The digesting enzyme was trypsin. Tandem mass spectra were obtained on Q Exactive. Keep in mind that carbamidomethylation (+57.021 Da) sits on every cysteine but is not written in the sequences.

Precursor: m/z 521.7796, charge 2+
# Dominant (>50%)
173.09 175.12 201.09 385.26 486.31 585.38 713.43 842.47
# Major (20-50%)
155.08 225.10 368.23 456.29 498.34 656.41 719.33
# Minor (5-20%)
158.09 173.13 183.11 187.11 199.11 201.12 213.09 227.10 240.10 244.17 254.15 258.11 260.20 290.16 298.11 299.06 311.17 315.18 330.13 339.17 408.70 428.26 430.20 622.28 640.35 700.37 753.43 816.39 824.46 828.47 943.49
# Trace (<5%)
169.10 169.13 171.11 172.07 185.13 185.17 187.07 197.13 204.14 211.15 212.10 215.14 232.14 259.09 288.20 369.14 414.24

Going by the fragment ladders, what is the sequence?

A precursor at m/z 521.7796 with charge 2+ means a neutral mass of 1041.545 Da.

From the C-terminus, the y series, with water plus one proton (19.018) as its origin:
y1 175.12: +156.10 = R
y2 288.20: +113.08 = L/I
y3 385.26: +97.06 = P
y4 486.31: +101.05 = T
y5 585.38: +99.07 = V
y6 656.41: +71.03 = A
y7 713.43: +57.02 = G
y8 842.47: +129.04 = E
Gap between the last y ion and the whole peptide (MH+): 200.08 = a mass that would fit A + E

b series, reading in from the N-terminus, initial value a proton (1.007):
b2 201.09: +200.08 = a mass that would fit A + E
b3 330.13: +129.04 = E

That gives <200.08>EGAVTPLR; these steps do not settle the rest. L stands for leucine or isoleucine, which have the same mass.

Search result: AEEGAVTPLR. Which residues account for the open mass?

200.08 = AE (calculated 200.080)
Whole peptide: calculated 1041.545 Da, measured 1041.545.

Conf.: 0.99
Assignments: 175.12 [y1+]; 288.20 [y2+]; 385.26 [y3+]; 486.31 [y4+]; 585.38 [y5+]; 656.41 [y6+]; 713.43 [y7+]; 842.47 [y8+]; 201.09 [b2+]; 330.13 [b3+]; 158.09 [y1-NH3+]; 368.23 [y3-NH3+]; 824.46 [y8-H2O+]; 369.14 [b4-H2O+]; 173.09 [a2+]; 171.11 [internal AV]; 173.13 [internal VT-CO]; 183.11 [internal VT-H2O]; 187.07 [internal EG]; 199.11 [internal TP]; 201.12 [internal VT]; 211.15 [internal PL]; 240.10 [internal EGA-H2O]; 258.11 [internal EGA]; 259.09 [internal EE]